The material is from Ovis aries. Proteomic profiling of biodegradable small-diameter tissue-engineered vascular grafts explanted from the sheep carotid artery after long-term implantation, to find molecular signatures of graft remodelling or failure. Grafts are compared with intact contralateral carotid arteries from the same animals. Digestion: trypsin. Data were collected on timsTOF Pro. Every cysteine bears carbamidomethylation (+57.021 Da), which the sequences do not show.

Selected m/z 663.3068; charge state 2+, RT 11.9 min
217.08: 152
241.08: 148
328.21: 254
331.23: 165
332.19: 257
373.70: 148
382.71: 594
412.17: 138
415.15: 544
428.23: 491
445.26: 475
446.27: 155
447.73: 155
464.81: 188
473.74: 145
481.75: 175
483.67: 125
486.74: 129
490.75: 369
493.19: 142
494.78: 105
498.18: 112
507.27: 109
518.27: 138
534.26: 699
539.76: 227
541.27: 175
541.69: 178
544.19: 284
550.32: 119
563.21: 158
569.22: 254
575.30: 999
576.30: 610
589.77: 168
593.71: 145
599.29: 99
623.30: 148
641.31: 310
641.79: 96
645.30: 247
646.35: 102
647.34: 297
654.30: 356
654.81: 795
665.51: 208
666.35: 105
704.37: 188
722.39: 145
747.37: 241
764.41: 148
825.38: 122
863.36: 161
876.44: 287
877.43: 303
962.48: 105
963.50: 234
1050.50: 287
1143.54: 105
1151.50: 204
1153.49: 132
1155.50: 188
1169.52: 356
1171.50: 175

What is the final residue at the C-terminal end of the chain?
Residue: arginine (R).

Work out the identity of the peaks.
y2 331.23, y4 445.26, y6(2+) 332.19, y7 764.41, y7(2+) 382.71, y9(2+) 490.75, y10(2+) 534.26, b11 1151.50, y4-17 428.23, y5-17 575.30, y6-17 646.35, y7-17 747.37, y7-18(2+) 373.70, y8-17 876.44, y9-18 962.48, y9-18(2+) 481.75, y10-17 1050.50, y11-18(2+) 589.77, b2-18 241.08, b4-18 415.15, b5-18 544.19, b8-18 863.36, prec-18(2+) 654.30, prec-17(2+) 654.81

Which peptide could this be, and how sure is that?
* [Acetyl]-SESSETAFGGRR (99%)